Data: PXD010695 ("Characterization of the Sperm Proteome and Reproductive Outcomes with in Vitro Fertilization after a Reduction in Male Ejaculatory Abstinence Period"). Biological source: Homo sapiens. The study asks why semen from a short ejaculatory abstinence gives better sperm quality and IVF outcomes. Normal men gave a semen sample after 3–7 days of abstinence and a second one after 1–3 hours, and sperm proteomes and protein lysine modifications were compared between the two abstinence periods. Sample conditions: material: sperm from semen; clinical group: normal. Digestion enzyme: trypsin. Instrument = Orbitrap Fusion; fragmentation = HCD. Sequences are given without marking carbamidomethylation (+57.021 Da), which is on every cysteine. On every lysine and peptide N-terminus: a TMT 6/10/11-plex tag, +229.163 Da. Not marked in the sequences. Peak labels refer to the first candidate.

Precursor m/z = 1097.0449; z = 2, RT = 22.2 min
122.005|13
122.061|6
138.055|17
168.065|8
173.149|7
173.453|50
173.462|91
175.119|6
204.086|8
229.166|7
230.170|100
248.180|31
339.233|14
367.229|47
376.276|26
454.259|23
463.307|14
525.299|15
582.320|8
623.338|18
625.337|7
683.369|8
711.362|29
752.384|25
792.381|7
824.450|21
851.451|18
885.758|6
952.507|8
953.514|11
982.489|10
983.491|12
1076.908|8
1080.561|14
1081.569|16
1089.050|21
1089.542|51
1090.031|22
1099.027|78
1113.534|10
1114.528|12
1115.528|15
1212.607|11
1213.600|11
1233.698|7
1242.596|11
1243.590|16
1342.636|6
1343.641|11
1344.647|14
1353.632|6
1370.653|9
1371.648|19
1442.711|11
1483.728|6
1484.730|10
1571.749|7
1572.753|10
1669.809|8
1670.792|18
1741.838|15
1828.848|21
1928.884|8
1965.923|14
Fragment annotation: 230.17 cleaved tag | 339.23 a1 | 367.23 b1 | 376.28 y1 | 454.26 b2 | 463.31 y2 | 525.30 b3 | 582.32 b4 | 623.34 y3 | 683.37 a5 | 711.36 b5 | 752.38 y4 | 824.45 b6 | 851.45 y5 | 952.51 b7 | 982.49 y6 | 983.49 y6 isotope | 1080.56 b8 | 1081.57 b8 isotope | 1113.53 y7 | 1114.53 y7 isotope | 1115.53 y7 2nd isotope | 1342.64 b10
Sequences that fit:
- HSAGELQQMMVECSK (99%)
Mods: only the fixed ones
Chemical formula: C85[13C]8H155N23[15N]2O29S3
Intensity explained: 40%
Bonds covered: 14 of 14
Source protein: Carnitine O-palmitoyltransferase 2, mitochondrial (CPT2, P23786)
Position in protein: 523-537
Stretches of unproven order: none